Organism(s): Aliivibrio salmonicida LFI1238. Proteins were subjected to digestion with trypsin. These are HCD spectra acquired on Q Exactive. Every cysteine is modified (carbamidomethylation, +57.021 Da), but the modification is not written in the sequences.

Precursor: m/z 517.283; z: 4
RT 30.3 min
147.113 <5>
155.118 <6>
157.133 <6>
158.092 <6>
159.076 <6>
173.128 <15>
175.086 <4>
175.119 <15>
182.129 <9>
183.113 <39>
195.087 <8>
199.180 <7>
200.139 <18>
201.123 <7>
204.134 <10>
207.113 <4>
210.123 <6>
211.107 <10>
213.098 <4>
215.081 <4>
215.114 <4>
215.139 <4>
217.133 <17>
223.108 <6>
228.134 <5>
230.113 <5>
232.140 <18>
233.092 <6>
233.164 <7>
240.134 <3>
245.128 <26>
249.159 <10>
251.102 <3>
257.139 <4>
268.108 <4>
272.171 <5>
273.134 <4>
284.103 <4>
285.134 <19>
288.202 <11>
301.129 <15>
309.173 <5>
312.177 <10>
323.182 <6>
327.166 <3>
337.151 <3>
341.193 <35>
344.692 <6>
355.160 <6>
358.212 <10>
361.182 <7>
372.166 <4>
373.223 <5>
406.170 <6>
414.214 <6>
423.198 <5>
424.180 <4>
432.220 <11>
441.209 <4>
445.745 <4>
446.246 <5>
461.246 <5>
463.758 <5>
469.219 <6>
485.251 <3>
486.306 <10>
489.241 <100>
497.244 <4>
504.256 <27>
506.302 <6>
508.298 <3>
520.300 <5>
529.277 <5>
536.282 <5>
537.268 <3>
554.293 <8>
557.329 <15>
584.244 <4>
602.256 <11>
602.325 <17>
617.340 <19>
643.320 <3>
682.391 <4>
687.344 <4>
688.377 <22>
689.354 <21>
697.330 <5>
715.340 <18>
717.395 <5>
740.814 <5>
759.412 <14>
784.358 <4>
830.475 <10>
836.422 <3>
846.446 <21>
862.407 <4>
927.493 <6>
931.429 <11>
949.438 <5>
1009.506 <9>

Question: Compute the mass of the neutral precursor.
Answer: 2065.103 Da, where the mass equals 4 times (m/z − 1.00728).

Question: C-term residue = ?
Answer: K = lysine.

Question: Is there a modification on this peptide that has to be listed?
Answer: None.

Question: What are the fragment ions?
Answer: 147.113 -> y1 +K | 204.134 -> y2 +G | 341.193 -> y3 +H | 504.256 -> y4 +Y | 617.340 -> y5 +L | 309.173 -> y5++ | 688.377 -> y6 +A | 344.692 -> y6++ | 759.412 -> y7 +A | 846.446 -> y8 +S | 1009.506 -> y9 +Y | 446.246 -> y16++++ | 228.134 -> b2 +QV | 323.182 -> y3-H2O | 210.123 -> b2-H2O | 211.107 -> b2-NH3 | 355.160 -> b4-NH3 | 441.209 -> b5-H2O | 554.293 -> b6-H2O | 682.391 -> b7-H2O | 927.493 -> b9-NH3 | 463.758 -> b9-H2O++ | 520.300 -> b10-H2O++ | 602.325 -> b11-NH3++ | 200.139 -> a2 | 230.113 -> internal SAA | 358.212 -> internal PFI | 373.223 -> internal KPF | 414.214 -> internal LYH | 485.251 -> internal ALYH | 486.306 -> internal IKPF

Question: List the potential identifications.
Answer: QVGSSIKPFIYSAALYHGK, probability 99%
Looks chimeric with: FHSTELFSIGAEGR (3+), giving 175.119 -> y1 | 232.140 -> y2 | 285.134 -> b2 | 361.182 -> y3 | 372.166 -> b3 | 432.220 -> y4 | 489.241 -> y5 | 602.256 -> b5 | 689.354 -> y7 | 715.340 -> b6 | 836.422 -> y8 | 862.407 -> b7 | 949.438 -> b8